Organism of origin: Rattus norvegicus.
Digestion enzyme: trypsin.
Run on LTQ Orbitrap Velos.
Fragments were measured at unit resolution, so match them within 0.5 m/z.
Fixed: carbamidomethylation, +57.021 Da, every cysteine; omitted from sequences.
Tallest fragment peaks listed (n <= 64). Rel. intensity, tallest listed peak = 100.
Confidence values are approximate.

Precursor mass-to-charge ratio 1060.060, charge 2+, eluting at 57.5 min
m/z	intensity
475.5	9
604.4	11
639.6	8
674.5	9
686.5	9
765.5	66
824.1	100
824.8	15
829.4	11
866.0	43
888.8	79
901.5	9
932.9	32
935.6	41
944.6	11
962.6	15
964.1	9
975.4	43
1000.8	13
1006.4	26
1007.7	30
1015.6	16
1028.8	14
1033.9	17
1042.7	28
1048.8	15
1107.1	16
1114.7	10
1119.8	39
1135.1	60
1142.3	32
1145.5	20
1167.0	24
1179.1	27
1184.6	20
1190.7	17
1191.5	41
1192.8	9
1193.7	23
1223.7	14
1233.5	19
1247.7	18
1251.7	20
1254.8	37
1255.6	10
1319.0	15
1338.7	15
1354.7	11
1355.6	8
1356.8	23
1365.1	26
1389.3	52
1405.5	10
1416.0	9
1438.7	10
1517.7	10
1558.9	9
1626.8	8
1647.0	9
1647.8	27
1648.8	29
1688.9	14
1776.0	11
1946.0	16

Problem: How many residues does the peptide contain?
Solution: It contains 21 residues.

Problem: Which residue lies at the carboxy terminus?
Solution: Arginine (R)

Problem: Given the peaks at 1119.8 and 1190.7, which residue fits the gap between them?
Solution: Gap: 70.9 | Match: alanine (A) | Residue mass: 71.0

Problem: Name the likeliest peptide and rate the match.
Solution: MLVEPACGAALAAVYSGILGR [99%]

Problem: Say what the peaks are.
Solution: y17^2 = 824.1, y18^2 = 888.8, y7 = 765.5, y9 = 935.6, y11 = 1119.8, b12 = 1184.6, y12 = 1190.7, y14 = 1319.0, b10 = 1000.8, b14 = 1354.7, y18 = 1776.0, b15 = 1517.7, a9 = 901.5, y17 = 1647.0, b14 M+1 = 1355.6

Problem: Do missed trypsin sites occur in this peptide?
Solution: Zero.